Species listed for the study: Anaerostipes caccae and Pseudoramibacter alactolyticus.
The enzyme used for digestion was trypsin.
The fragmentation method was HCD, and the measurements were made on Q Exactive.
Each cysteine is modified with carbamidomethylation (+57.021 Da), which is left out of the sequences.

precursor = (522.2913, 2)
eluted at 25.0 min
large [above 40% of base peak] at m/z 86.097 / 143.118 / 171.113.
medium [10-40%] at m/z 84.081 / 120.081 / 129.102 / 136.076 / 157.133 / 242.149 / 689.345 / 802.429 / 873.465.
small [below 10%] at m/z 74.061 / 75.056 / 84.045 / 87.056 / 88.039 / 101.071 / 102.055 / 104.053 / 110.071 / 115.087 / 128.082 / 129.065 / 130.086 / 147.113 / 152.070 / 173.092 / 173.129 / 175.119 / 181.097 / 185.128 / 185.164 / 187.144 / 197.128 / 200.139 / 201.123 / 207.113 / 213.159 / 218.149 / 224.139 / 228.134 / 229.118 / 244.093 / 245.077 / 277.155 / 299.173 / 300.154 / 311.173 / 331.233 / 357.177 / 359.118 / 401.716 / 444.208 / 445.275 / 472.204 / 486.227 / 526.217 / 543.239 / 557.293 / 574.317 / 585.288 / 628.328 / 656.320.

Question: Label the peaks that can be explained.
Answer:
147.113 → y1 +K
218.149 → y2 +A
331.233 → y3 +I
445.275 → y4 +N
574.317 → y5 +E
689.345 → y6 +D
802.429 → y7 +L
401.716 → y7++
873.465 → y8 +A
171.113 → b2 +GI
242.149 → b3 +A
129.102 → y1-H2O
130.086 → y1-NH3
200.139 → y2-H2O
201.123 → y2-NH3
557.293 → y5-NH3
224.139 → b3-H2O
143.118 → a2
157.133 → int IA-CO
185.128 → int IA
228.134 → int NI
229.118 → int LD
244.093 → int EN
245.077 → int DE
299.173 → int NIA
300.154 → int ALD
357.177 → int ENI
359.118 → int DEN
472.204 → int LDEN
84.045 → E-H2O immonium
84.081 → K-NH3 immonium
86.097 → L/I immonium
87.056 → N immonium
88.039 → D immonium
102.055 → E immonium

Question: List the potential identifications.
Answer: GIALDENIAK - 0.99